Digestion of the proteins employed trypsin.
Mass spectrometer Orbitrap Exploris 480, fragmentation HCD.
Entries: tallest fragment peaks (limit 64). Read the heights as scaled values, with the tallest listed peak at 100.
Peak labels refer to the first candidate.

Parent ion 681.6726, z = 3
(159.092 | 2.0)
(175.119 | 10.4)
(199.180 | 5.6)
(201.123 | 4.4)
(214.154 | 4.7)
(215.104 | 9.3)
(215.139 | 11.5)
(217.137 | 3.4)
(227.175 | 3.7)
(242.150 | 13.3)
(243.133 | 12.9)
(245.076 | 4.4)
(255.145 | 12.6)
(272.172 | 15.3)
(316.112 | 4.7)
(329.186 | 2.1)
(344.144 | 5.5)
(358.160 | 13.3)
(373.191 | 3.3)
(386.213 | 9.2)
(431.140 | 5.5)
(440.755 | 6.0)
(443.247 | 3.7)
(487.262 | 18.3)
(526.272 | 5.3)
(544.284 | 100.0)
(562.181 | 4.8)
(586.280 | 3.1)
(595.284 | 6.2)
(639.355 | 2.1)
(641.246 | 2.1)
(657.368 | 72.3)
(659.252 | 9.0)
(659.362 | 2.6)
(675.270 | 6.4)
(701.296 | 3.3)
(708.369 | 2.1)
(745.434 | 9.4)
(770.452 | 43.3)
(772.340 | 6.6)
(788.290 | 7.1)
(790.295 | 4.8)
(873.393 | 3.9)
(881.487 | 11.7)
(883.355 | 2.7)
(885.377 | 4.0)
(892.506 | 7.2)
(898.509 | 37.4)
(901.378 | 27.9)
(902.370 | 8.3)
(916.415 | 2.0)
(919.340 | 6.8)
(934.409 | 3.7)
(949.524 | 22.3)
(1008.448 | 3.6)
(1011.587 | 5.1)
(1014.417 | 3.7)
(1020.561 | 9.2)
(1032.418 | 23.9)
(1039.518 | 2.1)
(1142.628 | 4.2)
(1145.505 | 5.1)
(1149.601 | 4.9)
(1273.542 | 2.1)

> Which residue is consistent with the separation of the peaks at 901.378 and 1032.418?
A residue mass of 131.040, that of methionine (M), matches the observed gap of 131.040.

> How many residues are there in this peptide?
It has 18 residues.

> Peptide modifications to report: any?
No, none.

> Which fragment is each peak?
175.119 [y(1)]; 272.172 [y(2)]; 386.213 [y(3)]; 487.262 [y(4)]; 544.284 [y(5)]; 657.368 [y(6)]; 329.186 [y(6)²⁺]; 770.452 [y(7)]; 898.509 [y(8)]; 1011.587 [y(9)]; 1142.628 [y(10)]; 243.133 [b(2)]; 358.160 [b(3)]; 701.296 [b(6)]; 772.340 [b(7)]; 901.378 [b(8)]; 1032.418 [b(9)]; 1145.505 [b(10)]; 255.145 [y(2)-NH3]; 526.272 [y(5)-H2O]; 639.355 [y(6)-H2O]; 881.487 [y(8)-NH3]; 440.755 [y(8)-H2O²⁺]; 1014.417 [b(9)-H2O]; 215.139 [a(2)]; 199.180 [internal LI-CO]; 214.154 [internal IQ-CO]; 227.175 [internal LI]; 242.150 [internal IQ]; 245.076 [internal ED]; 316.112 [internal DAE]; 373.191 [internal MIQ]; 431.140 [internal DDAE]

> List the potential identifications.
#1 IEDIDDAEMIQLIGTNPR - 99%
Likely co-fragmented peptide: VDEAGFSAIWLR/2 at m/z 682.35, with 215.104 [b(2)]; 344.144 [b(3)]; 745.434 [y(6)]; 892.506 [y(7)]; 949.524 [y(8)]; 1020.561 [y(9)]; 1149.601 [y(10)]